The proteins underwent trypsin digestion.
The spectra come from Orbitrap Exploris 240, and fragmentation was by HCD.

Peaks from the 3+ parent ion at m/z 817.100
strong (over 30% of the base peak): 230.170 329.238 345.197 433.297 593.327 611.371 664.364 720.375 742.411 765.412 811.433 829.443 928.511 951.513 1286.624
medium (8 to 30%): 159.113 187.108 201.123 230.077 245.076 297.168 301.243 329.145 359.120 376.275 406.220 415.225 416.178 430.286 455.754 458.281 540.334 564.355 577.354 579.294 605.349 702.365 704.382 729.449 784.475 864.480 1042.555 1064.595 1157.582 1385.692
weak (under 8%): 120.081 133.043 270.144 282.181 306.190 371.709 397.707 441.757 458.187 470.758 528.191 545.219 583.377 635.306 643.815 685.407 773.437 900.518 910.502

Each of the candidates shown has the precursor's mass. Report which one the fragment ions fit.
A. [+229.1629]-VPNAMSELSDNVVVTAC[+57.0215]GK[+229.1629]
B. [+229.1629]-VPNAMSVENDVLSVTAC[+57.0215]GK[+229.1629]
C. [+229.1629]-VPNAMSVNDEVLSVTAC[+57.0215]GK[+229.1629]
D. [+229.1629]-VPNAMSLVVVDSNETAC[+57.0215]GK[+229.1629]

Option: C; peptide: [+229.1629]-VPNAMSVNDEVLSVTAC[+57.0215]GK[+229.1629]. Counting the matched b and y ions gives 12 for A, 17 for B, 19 for C and 11 for D.

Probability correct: 99%
Peak assignments:
y(1) 376.28
y(2) 433.30
y(3) 593.33
y(3)^2+ 297.17
y(4) 664.36
y(5) 765.41
y(6) 864.48
y(7) 951.51
y(8) 1064.60
b(1) 329.24
b(3) 540.33
b(4) 611.37
b(5) 742.41
b(6) 829.44
b(7) 928.51
b(8) 1042.56
b(9) 1157.58
b(10) 1286.62
b(11) 1385.69
b(7)-H2O 910.50
a(1) 301.24
a(4) 583.38
a(7) 900.52
SV-CO internal 159.11
SV internal 187.11
LS internal 201.12
ND internal 230.08
DE internal 245.08
VND internal 329.15
NDE internal 359.12
SVND internal 416.18
VNDE internal 458.19
imm C(cam) 133.04
intact tag 230.17